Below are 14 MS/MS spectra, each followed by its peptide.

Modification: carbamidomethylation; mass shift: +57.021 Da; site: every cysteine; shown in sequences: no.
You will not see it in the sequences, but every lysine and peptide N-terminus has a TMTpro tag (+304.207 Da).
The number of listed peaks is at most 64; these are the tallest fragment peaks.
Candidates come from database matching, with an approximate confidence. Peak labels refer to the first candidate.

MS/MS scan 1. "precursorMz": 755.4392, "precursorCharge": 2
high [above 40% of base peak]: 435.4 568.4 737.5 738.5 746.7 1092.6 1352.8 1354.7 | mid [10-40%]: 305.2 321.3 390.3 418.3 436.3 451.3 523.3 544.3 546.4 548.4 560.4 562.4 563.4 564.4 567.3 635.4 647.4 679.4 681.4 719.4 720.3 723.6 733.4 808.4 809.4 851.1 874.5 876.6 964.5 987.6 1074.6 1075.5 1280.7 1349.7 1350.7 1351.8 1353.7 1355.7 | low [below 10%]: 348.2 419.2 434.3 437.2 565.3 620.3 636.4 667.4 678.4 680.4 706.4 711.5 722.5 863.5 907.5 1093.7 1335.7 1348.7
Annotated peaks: 523.3 -> y4 | 636.4 -> y5 | 863.5 -> y7 | 964.5 -> y8 | 1092.6 -> y9 | 418.3 -> b1 | 546.4 -> b2 | 647.4 -> b3 | 874.5 -> b5 | 987.6 -> b6 | 1074.6 -> b7 | 1335.7 -> b9 | 1075.5 -> y9-NH3 | 390.3 -> a1 | 746.7 -> prec-H2O++ | 1093.7 -> y9 M+1
Peptide call: LQTINLSFNR [very strong, 99%]
Mass error: +0.2 ppm | Cleavages seen: 7 of 9 | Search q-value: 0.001 | Protein: Leucine-rich repeat-containing protein 40 (LRRC40, Q9H9A6)

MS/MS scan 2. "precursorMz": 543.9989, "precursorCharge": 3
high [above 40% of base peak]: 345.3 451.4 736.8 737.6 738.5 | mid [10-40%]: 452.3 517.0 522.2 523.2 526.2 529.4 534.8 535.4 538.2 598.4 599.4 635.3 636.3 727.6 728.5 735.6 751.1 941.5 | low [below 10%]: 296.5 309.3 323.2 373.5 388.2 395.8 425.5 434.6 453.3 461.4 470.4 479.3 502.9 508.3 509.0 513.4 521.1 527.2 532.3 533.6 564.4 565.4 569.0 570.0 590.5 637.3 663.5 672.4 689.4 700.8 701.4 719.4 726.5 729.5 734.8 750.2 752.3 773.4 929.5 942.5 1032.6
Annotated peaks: 451.4 -> y1 | 598.4 -> y2 | 727.6 -> y3 | 941.5 -> y5 | 461.4 -> b1 | 689.4 -> b3 | 345.3 -> b3++ | 395.8 -> b4++ | 1032.6 -> b6 | 517.0 -> b6++ | 590.5 -> b7++ | 672.4 -> b3-NH3 | 538.2 -> prec-H2O+++ | 942.5 -> y5 M+1
Peptide call: RLDTLEFK [very strong, 99%]
Mass error: +0.1 ppm | Cleavages seen: 6 of 7 | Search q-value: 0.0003 | Protein: Lysine-specific demethylase RSBN1L (RSBN1L, Q6PCB5)

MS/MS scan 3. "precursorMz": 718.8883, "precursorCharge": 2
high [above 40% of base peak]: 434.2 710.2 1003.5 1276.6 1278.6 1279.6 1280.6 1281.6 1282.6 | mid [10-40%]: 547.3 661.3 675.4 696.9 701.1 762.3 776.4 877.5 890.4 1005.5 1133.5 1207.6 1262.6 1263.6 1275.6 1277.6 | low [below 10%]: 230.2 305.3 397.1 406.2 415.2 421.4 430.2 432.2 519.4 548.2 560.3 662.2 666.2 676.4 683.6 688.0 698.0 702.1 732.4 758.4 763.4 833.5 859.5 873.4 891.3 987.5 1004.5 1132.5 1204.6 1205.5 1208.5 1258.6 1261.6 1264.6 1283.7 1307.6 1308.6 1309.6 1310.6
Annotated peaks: 432.2 -> y3 | 560.3 -> y4 | 661.3 -> y5 | 762.3 -> y6 | 890.4 -> y7 | 1003.5 -> y8 | 434.2 -> b1 | 547.3 -> b2 | 675.4 -> b3 | 776.4 -> b4 | 877.5 -> b5 | 1005.5 -> b6 | 1133.5 -> b7 | 1262.6 -> b8 | 415.2 -> y3-NH3 | 873.4 -> y7-NH3 | 758.4 -> b4-H2O | 859.5 -> b5-H2O | 987.5 -> b6-H2O | 406.2 -> a1 | 519.4 -> a2 | 710.2 -> prec-H2O++ | 548.2 -> b2 M+1 | 662.2 -> y5 M+1 | 676.4 -> b3 M+1 | 763.4 -> y6 M+1 | 891.3 -> y7 M+1 | 1004.5 -> y8 M+1 | 1263.6 -> b8 M+1
Peptide call: EIQTTQQER [very strong, 99%]
Mass error: +2.0 ppm | Cleavages seen: 8 of 8 | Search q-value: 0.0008 | Protein: Mitotic checkpoint serine/threonine-protein kinase BUB1 beta (BUB1B, O60566)

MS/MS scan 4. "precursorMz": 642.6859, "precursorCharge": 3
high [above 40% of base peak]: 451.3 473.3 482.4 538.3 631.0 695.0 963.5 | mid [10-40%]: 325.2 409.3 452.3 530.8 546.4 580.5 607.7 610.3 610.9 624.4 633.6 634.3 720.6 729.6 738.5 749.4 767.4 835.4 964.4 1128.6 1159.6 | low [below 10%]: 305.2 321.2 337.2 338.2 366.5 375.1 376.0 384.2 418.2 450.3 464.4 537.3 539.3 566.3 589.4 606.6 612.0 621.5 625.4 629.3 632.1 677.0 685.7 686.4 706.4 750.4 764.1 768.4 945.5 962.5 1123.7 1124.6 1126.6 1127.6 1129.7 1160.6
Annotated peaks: 451.3 -> y1 | 538.3 -> y2 | 767.4 -> y4 | 384.2 -> y4++ | 546.4 -> y7++ | 610.9 -> y8++ | 706.4 -> b4 | 835.4 -> b5 | 530.8 -> b7++ | 1159.6 -> b8 | 580.5 -> b8++ | 695.0 -> b10++ | 738.5 -> b11++ | 749.4 -> y4-H2O | 537.3 -> y7-H2O++ | 729.6 -> b11-H2O++ | 482.4 -> y6++ or b6++ | 963.5 -> b6 or y6 | 452.3 -> y1 M+1 | 539.3 -> y2 M+1 | 768.4 -> y4 M+1 | 1160.6 -> b8 M+1
Peptide call: EGNTEQPVQTSK [very strong, 99%]
Mass error: +0.4 ppm | Cleavages seen: 6 of 11 | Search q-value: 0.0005 | Protein: REST corepressor 3 (RCOR3, Q9P2K3)

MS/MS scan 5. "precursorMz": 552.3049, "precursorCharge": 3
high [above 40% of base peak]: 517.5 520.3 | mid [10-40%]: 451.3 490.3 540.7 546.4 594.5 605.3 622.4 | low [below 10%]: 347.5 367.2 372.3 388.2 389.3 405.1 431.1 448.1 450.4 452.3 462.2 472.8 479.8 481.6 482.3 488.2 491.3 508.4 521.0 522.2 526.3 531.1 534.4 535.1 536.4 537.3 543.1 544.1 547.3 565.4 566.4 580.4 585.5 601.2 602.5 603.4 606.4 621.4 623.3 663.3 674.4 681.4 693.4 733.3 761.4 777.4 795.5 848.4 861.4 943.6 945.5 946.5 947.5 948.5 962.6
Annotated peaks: 451.3 -> y1 | 565.4 -> y2 | 622.4 -> y3 | 693.4 -> y4 | 490.3 -> b2 | 674.4 -> b4 | 761.4 -> b5 | 848.4 -> b6 | 962.6 -> b7 | 517.5 -> b8++ | 605.3 -> y3-NH3 | 452.3 -> y1 M+1 | 566.4 -> y2 M+1 | 606.4 -> y3-NH3 M+1 | 623.3 -> y3 M+1
Peptide call: GQPSSSNAGNK [very strong, 99%]
Mass error: -0.2 ppm | Cleavages seen: 8 of 10 | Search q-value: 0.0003 | Protein: Rac GTPase-activating protein 1 (RACGAP1, Q9H0H5)

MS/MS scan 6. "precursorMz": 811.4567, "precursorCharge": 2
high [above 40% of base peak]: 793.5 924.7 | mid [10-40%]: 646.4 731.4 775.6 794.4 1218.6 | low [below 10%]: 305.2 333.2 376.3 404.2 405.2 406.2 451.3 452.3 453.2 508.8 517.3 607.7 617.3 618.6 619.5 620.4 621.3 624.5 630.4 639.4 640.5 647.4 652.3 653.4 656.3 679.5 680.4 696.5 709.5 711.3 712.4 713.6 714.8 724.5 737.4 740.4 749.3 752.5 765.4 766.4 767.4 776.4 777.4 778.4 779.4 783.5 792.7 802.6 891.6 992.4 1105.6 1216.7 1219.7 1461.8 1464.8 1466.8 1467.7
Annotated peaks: 406.2 -> y3 | 731.4 -> y6 | 992.4 -> y8 | 1105.6 -> y9 | 1218.6 -> y10 | 404.2 -> b1 | 517.3 -> b2 | 630.4 -> b3 | 777.4 -> b4 | 891.6 -> b5 | 1216.7 -> b8 | 617.3 -> y5-NH3 | 376.3 -> a1 | 802.6 -> prec-H2O++ | 405.2 -> b1 M+1 | 1219.7 -> y10 M+1
Peptide call: VILFNPLDACR [very strong, 99%]
Mass error: +0.4 ppm | Cleavages seen: 6 of 10 | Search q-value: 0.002 | Protein: Stonin-2 (STON2, Q8WXE9)

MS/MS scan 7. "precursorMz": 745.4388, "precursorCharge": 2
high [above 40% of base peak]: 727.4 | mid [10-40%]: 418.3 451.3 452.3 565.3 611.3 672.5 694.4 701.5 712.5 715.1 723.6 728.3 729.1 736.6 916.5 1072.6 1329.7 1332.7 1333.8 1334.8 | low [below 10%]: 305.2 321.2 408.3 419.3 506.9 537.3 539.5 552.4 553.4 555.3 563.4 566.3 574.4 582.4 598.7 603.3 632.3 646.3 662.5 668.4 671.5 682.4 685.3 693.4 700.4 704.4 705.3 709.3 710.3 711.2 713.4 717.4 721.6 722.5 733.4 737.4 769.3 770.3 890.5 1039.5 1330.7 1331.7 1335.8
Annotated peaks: 451.3 -> y1 | 611.3 -> y2 | 682.4 -> y3 | 769.3 -> y4 | 916.5 -> y5 | 1072.6 -> y7 | 418.3 -> b1 | 574.4 -> b3 | 721.6 -> b4 | 1039.5 -> b7 | 693.4 -> a4 | 736.6 -> prec-H2O++
Peptide call: LGVFSACK [strong, 90%]
Mass error: +0.7 ppm | Cleavages seen: 6 of 7 | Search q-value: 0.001 | Protein: Histone acetyltransferase KAT2A (KAT2A, Q92830)

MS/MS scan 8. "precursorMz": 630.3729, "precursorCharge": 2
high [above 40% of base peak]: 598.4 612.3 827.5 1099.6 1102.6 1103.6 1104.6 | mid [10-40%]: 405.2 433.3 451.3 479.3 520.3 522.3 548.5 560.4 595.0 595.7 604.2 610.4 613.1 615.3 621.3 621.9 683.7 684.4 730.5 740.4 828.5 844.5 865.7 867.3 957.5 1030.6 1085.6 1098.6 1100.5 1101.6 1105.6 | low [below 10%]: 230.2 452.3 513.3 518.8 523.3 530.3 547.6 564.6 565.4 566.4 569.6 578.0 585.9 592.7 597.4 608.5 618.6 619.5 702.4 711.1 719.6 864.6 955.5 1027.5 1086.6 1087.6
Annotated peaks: 530.3 -> y4 | 740.4 -> y6 | 827.5 -> y7 | 433.3 -> b1 | 520.3 -> b2 | 730.5 -> b4 | 844.5 -> b5 | 957.5 -> b6 | 1085.6 -> b7 | 513.3 -> y4-NH3 | 702.4 -> a4 | 405.2 -> a1 or y7-H2O++ | 621.9 -> prec-H2O++ | 828.5 -> y7 M+1 | 1086.6 -> b7 M+1
Peptide call: QSPINLQR [very strong, 99%]
Mass error: -0.5 ppm | Cleavages seen: 6 of 7 | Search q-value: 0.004 | Protein: Carbonic anhydrase 6 (CA6, P23280)

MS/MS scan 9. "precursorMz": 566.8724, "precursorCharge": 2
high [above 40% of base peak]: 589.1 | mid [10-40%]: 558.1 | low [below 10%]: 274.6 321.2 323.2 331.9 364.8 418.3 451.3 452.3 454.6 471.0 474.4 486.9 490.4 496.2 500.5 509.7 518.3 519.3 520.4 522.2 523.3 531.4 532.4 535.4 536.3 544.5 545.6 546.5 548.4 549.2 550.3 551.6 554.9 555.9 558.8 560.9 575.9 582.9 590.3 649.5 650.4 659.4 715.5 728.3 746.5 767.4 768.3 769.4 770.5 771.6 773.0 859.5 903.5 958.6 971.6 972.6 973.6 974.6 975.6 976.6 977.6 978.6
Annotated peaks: 715.5 -> y6 | 418.3 -> b1 | 531.4 -> b2 | 958.6 -> b6 | 558.1 -> prec-H2O++ | 532.4 -> b2 M+1
Peptide call: LIQSIVR [strong, 90%]
Mass error: +0.2 ppm | Cleavages seen: 3 of 6 | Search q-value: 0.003 | Protein: Paired amphipathic helix protein Sin3a (SIN3A, Q96ST3)

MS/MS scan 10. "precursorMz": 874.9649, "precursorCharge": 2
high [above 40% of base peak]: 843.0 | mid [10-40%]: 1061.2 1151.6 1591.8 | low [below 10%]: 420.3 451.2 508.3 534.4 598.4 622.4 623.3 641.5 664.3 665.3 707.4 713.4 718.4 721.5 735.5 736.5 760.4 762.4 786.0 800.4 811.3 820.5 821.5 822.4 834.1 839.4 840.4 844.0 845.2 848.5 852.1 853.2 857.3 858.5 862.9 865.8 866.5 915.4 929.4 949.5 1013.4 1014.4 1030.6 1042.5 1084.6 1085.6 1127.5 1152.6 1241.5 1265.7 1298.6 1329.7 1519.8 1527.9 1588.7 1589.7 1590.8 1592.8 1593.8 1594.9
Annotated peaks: 451.2 -> y1 | 598.4 -> y2 | 713.4 -> y3 | 800.4 -> y4 | 929.4 -> y5 | 1042.5 -> y6 | 1329.7 -> y9 | 420.3 -> b1 | 707.4 -> b4 | 820.5 -> b5 | 949.5 -> b6 | 1151.6 -> b8 | 1298.6 -> b9 | 865.8 -> prec-H2O++ | 821.5 -> b5 M+1 | 1152.6 -> b8 M+1
Peptide call: DSSLLESDM(ox)K [very strong, 99%]
Mass error: -0.4 ppm | Cleavages seen: 7 of 9 | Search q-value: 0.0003 | Protein: Nuclear valosin-containing protein-like (NVL, O15381)

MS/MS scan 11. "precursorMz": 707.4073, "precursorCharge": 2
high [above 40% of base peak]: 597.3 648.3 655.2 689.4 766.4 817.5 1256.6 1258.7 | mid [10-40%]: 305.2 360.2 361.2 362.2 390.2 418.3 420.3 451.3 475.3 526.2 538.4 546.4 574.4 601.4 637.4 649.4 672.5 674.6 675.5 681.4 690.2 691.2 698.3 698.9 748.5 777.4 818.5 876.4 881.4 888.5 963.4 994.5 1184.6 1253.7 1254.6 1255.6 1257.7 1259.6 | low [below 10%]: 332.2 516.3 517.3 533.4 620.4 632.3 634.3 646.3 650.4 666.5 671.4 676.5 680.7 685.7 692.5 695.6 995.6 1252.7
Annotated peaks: 451.3 -> y1 | 538.4 -> y2 | 637.4 -> y3 | 766.4 -> y4 | 881.4 -> y5 | 994.5 -> y6 | 420.3 -> b1 | 533.4 -> b2 | 648.3 -> b3 | 777.4 -> b4 | 876.4 -> b5 | 963.4 -> b6 | 698.3 -> prec-H2O++ | 995.6 -> y6 M+1
Peptide call: DLDEVSK [very strong, 99%]
Mass error: -0.5 ppm | Cleavages seen: 6 of 6 | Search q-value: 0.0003 | Protein: SLIT and NTRK-like protein 5 (SLITRK5, O94991)

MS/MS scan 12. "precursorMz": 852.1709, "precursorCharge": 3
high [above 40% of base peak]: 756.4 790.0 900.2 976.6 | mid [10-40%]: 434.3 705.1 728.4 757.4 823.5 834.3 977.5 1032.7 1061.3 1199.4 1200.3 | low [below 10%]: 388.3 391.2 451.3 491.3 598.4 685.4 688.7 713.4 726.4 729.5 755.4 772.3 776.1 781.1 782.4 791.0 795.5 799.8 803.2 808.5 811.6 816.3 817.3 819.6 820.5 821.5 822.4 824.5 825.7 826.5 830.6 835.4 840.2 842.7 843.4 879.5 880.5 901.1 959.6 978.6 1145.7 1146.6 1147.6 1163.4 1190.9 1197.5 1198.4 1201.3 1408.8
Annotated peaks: 598.4 -> y5 | 782.4 -> y7 | 879.5 -> y8 | 976.6 -> y9 | 1408.8 -> y10 | 705.1 -> y10++ | 803.2 -> y12++ | 900.2 -> y14++ | 1032.7 -> y17++ | 1061.3 -> y18++ | 434.3 -> b1 | 491.3 -> b2 | 756.4 -> b5 | 1146.6 -> b9 | 790.0 -> b10++ | 1190.9 -> b18++ | 728.4 -> a5 | 757.4 -> b5 M+1 | 880.5 -> y8 M+1 | 977.5 -> y9 M+1 | 1147.6 -> b9 M+1
Peptide call: EGPPAPPPVKPPPSPVNIR [very strong, 99%]
Mass error: -0.8 ppm | Cleavages seen: 10 of 18 | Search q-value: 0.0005 | Protein: WAS/WASL-interacting protein family member 2 (WIPF2, Q8TF74)

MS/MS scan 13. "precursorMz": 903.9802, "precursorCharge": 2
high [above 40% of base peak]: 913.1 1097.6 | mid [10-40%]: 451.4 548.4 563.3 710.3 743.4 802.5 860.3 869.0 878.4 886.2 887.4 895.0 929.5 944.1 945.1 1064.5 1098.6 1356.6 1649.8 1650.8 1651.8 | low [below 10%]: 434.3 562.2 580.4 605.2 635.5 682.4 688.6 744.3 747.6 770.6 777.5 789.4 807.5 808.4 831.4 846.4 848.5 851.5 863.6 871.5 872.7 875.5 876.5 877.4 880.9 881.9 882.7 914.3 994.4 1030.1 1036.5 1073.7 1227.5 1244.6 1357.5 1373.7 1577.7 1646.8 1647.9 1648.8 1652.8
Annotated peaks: 451.4 -> y1 | 580.4 -> y2 | 743.4 -> y3 | 929.5 -> y4 | 1097.6 -> y6 | 1244.6 -> y7 | 1373.7 -> y8 | 434.3 -> b1 | 563.3 -> b2 | 710.3 -> b3 | 807.5 -> b4 | 878.4 -> b5 | 1064.5 -> b6 | 1227.5 -> b7 | 1356.6 -> b8 | 789.4 -> b4-H2O | 682.4 -> a3 | 1036.5 -> a6 | 895.0 -> prec-H2O++ | 744.3 -> y3 M+1 | 1098.6 -> y6 M+1 | 1357.5 -> b8 M+1
Peptide call: EEFPAWYEK [very strong, 99%]
Mass error: -1.5 ppm | Cleavages seen: 8 of 8 | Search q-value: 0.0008 | Protein: Tyrosine-protein kinase BAZ1B (BAZ1B, Q9UIG0)

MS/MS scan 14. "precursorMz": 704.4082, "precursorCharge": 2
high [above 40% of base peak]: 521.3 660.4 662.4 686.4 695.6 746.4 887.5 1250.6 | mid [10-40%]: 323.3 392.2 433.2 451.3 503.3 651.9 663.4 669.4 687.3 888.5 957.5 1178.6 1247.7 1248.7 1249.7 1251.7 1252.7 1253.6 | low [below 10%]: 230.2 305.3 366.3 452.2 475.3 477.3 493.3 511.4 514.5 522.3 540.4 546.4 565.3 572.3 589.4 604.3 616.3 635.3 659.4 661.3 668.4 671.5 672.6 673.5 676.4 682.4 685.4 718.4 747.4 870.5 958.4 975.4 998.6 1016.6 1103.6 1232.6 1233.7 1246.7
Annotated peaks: 451.3 -> y1 | 565.3 -> y2 | 662.4 -> y3 | 887.5 -> y5 | 1016.6 -> y6 | 392.2 -> b1 | 521.3 -> b2 | 746.4 -> b4 | 957.5 -> b6 | 433.2 -> y1-H2O | 870.5 -> y5-NH3 | 998.6 -> y6-H2O | 503.3 -> b2-H2O | 493.3 -> a2 | 718.4 -> a4 | 695.6 -> prec-H2O++ | 452.2 -> y1 M+1 | 522.3 -> b2 M+1 | 663.4 -> y3 M+1 | 747.4 -> b4 M+1 | 888.5 -> y5 M+1 | 958.4 -> b6 M+1
Peptide call: SEPQPNK [strong, 90%]
Mass error: +0.3 ppm | Cleavages seen: 5 of 6 | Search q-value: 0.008 | Protein: E3 ubiquitin-protein ligase MYCBP2 (MYCBP2, O75592)

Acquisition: Sample organism: Homo sapiens. Biotin-labelled proteins captured on streptavidin magnetic beads, eluted by boiling, digested, TMT labelled, peptides fractionated; LC-MS/MS on Q Exactive Orbitrap. Conditions of this sample: strain: HEK293; material: streptavidin pulldown of cell lysate; extract: biotinylated proteins (BASU proximity labelling, streptavidin enrichment); mixed conditions: ZIKV sfRNA-BoxB or control RNA motif, Zika virus or mock infection. Cleaved with trypsin. For these measurements the instrument was Q Exactive HF and fragmentation was done by CID. Fragment masses are of low resolution, good to about 0.5 m/z.